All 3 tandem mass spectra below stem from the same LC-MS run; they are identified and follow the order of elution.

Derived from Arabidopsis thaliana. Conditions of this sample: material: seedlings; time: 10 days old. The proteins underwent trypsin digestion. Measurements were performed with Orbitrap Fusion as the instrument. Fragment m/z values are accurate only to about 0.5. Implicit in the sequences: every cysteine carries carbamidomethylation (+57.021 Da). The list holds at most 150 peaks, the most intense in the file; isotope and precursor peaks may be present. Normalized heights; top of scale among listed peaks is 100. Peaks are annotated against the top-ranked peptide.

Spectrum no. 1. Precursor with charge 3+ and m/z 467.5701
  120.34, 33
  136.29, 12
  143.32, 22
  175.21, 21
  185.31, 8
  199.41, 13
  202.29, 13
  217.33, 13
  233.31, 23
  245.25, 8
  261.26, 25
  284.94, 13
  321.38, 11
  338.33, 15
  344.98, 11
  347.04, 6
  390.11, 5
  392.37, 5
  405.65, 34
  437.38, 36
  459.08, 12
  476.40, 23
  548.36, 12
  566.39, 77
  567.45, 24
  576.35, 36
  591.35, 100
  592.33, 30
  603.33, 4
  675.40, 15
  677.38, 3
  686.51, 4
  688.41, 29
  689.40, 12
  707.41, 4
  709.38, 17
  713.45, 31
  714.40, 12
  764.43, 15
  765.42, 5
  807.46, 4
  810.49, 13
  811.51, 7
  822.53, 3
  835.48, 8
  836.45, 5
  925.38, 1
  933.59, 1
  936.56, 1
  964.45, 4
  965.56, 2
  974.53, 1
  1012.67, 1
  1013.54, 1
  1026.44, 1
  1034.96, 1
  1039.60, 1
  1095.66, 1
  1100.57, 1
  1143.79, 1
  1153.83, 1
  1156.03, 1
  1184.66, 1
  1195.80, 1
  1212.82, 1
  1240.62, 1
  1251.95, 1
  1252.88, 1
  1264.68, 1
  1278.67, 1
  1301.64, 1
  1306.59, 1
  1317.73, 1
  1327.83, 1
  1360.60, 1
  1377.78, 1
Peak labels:
591.35: b5
566.39: y4
437.38: y3
405.65: y6 2+
120.34: imm. F
713.45: y5
592.33: b5 isotope
688.41: b6
567.45: y4 isotope
476.40: b4
175.21: y1
338.33: y2
810.49: y6
714.40: y5 isotope
136.29: imm. Y
548.36: y4-H2O
689.40: b6 isotope
344.98: b6 2+
835.48: b7
811.51: y6 isotope
836.45: b7 isotope
807.46: a7
964.45: b8
965.56: b8 isotope
Shortlist:
1. RTFADPFEVYR	confident
Modifications: none
Explained intensity: 66%
Order taken from the database: R1-A4

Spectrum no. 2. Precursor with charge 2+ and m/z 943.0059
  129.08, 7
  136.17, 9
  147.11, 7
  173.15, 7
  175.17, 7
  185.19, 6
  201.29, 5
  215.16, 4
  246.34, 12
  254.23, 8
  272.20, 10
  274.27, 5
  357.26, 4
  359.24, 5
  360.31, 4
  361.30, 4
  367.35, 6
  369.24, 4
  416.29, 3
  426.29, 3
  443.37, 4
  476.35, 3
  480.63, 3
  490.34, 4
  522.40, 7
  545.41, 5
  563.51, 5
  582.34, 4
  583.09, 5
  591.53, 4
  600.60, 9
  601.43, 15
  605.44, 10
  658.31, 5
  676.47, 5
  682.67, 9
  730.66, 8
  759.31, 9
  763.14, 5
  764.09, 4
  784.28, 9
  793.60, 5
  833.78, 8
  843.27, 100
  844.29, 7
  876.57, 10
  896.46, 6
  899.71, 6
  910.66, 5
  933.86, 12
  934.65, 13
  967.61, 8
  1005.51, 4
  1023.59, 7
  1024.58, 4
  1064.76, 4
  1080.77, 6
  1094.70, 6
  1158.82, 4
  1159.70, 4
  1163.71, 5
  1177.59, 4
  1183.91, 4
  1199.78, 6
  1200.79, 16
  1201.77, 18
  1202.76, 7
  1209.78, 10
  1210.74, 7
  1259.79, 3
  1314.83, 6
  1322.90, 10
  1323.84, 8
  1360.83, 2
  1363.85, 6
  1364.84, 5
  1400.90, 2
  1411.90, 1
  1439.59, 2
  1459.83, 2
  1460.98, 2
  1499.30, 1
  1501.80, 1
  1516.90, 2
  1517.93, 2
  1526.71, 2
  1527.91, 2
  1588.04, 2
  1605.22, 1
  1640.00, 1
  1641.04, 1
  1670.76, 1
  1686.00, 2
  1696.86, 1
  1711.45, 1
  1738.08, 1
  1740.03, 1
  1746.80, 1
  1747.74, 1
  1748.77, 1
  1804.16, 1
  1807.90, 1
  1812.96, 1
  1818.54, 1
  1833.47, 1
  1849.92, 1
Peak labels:
843.27: y16 2+
246.34: y2
933.86: parent-H2O 2+
1209.78: y11
1322.90: y12
605.44: y11 2+
682.67: b14 2+
136.17: imm. Y
759.31: y14 2+
1323.84: y12 isotope
730.66: y13 2+
522.40: y4
147.11: y1
1210.74: y11 isotope
1023.59: y9
173.15: a2
899.71: y17 2+
1094.70: y10
1363.85: b14
563.51: b6
676.47: b7
201.29: b2
1364.84: b14 isotope
545.41: b6-H2O
359.24: y3
1024.58: y9 isotope
1064.76: b11
1177.59: b12
369.24: b4
426.29: b5
1516.90: y14
1526.71: b15
1460.98: y13 isotope
1459.83: y13
1517.93: y14 isotope
1527.91: b15 isotope
1640.00: b16
1641.04: b16 isotope
Shortlist:
1. SLPAGHLDATTLADYLVK	confident
Modifications: none
Explained intensity: 50%
Order taken from the database: P3-A4, A13-D14

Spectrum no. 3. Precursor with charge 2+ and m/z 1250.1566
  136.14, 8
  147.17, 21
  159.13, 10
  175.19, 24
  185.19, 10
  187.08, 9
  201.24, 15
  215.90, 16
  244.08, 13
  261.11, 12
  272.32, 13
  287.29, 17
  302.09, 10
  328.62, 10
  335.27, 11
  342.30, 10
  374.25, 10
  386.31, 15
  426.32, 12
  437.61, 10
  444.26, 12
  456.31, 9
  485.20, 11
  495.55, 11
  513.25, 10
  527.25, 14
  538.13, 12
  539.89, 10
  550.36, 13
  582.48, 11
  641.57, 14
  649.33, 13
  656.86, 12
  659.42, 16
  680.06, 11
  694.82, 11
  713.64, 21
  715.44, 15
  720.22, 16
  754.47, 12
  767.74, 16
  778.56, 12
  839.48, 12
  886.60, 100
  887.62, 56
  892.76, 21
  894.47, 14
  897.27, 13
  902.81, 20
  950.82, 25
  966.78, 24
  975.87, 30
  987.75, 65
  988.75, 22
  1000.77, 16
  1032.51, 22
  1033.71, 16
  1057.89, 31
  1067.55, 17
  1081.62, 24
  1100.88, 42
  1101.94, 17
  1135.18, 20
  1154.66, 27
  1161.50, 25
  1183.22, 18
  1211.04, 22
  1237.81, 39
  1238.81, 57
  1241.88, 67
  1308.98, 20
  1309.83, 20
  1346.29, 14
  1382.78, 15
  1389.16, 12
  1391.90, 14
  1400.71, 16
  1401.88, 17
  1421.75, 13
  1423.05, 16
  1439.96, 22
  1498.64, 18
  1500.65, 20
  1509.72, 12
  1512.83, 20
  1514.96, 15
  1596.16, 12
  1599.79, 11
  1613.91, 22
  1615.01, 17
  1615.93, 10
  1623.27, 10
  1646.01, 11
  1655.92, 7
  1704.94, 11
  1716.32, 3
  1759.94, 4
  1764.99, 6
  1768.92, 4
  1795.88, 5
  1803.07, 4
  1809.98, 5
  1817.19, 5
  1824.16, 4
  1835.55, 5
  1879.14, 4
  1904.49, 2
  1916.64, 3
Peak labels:
886.60: y7
987.75: y8
887.62: y7 isotope
1100.88: y9
1237.81: y10
966.78: y16 2+
175.19: y1
988.75: y8 isotope
1613.91: b14
1512.83: b13
1101.94: y9 isotope
1615.01: b14 isotope
550.36: b5-H2O
136.14: imm. Y
1655.92: y14
1803.07: y15
Shortlist:
1. LGSFYEFFSLAHLTPPLQYIR	confident
Modifications: none
Explained intensity: 26%
Order taken from the database: L1-Y5, F8-A11, P15-I20